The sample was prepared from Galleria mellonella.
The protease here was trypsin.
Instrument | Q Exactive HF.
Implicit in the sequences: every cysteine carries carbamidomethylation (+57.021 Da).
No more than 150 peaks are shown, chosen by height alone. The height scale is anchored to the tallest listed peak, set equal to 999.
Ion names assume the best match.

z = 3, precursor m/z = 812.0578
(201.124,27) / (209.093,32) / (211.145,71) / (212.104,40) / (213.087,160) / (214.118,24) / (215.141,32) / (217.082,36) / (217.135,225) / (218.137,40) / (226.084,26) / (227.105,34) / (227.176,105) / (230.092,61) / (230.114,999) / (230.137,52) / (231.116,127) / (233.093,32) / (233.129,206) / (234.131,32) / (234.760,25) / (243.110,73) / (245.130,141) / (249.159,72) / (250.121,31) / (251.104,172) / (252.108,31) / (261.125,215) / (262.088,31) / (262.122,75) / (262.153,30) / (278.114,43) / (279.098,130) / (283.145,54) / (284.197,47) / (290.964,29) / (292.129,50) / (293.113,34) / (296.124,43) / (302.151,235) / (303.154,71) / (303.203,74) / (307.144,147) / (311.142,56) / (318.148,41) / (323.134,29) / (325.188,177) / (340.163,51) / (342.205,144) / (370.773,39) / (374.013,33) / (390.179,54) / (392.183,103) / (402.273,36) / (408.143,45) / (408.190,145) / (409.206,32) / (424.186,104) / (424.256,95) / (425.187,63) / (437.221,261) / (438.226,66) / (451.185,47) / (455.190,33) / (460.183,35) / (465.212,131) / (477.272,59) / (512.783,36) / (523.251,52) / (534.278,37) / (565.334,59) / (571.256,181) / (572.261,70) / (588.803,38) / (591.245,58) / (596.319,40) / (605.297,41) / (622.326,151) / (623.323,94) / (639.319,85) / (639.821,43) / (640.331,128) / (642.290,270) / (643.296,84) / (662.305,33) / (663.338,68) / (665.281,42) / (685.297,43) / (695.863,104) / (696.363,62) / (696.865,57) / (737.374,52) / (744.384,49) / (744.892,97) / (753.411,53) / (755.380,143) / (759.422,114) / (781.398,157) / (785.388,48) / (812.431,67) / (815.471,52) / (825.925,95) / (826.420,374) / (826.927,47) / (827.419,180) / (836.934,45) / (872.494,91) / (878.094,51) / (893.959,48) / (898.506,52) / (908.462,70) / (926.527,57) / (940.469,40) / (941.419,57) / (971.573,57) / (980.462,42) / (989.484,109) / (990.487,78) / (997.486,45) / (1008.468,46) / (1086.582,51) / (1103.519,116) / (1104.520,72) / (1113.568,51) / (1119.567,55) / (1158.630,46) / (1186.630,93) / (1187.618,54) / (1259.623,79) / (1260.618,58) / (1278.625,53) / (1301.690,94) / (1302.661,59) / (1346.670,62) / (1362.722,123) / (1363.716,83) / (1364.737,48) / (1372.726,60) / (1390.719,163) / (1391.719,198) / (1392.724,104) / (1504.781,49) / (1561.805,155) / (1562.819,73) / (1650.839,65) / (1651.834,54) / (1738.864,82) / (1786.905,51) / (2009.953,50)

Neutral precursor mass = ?
From (m/z − 1.00728) × 3 we get 2433.152 Da.

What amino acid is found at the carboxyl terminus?
The residue is lysine (K).

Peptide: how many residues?
Peptide length = 21 residues.

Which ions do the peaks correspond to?
307.144 (y(2) +CK); 408.190 (y(3) +T); 571.256 (y(4) +Y); 642.290 (y(5) +A); 755.380 (y(6) +I); 826.420 (y(7) +A); 989.484 (y(8) +Y); 1103.519 (y(9) +N); 217.082 (b(2) +ES); 640.331 (b(6)); 753.411 (b(7) +I); 390.179 (y(3)-H2O); 737.374 (y(6)-H2O); 296.124 (b(3)-H2O); 409.206 (b(4)-H2O); 523.251 (b(5)-H2O); 622.326 (b(6)-H2O); 908.462 (b(9)-NH3); 2009.953 (b(18)-NH3); 284.197 (int(VIA)); 325.188 (int(PLN)); 424.256 (int(PLNV)); 451.185 (int(ATDY)); 572.261 (y(4) M+1); 623.323 (b(6)-H2O M+1); 643.296 (y(5) M+1); 827.419 (y(7) M+1); 990.487 (y(8) M+1); 1104.520 (y(9) M+1)

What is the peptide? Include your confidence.
ESPLNVIATDYQNYAIAYTCK
Probability correct: 99%
Close rivals: none